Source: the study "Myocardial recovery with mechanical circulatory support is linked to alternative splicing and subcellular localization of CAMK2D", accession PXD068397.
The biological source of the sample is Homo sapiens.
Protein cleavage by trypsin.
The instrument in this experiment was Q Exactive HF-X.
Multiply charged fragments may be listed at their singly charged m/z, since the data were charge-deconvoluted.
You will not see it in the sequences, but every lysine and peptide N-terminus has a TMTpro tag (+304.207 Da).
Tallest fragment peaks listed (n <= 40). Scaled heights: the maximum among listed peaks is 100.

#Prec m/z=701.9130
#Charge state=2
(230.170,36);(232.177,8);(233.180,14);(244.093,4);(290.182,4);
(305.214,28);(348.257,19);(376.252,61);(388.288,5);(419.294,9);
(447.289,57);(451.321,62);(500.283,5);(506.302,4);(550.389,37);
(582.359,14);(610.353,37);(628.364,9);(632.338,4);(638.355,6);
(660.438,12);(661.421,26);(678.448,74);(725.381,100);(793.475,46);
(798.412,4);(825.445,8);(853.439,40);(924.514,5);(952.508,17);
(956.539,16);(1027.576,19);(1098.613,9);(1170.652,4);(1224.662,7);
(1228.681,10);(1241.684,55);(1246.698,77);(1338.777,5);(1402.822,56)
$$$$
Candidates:
1. AAYN(+0.98)QVK | confident, 99%
Modifications: deamidation on N4; Molecular formula: C51[13C]14H105N11[15N]4O18; Precursor error: +0.1 ppm; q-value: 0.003; Organism: Homo sapiens; Precursor neutral mass: 1401.811 Da
Assignments:
y1	451.32
y2	550.39
y3	678.45
y4	793.48
y5	956.54
y6	1027.58
b1	376.25
b2	447.29
b3	610.35
b4	725.38
b5	853.44
b6	952.51
y3-H2O	660.44
y3-NH3	661.42
a1	348.26
a2	419.29
a3	582.36
a5	825.45
a6	924.51
p	1402.82
int N(+0.98)Q	244.09
tag ion	305.21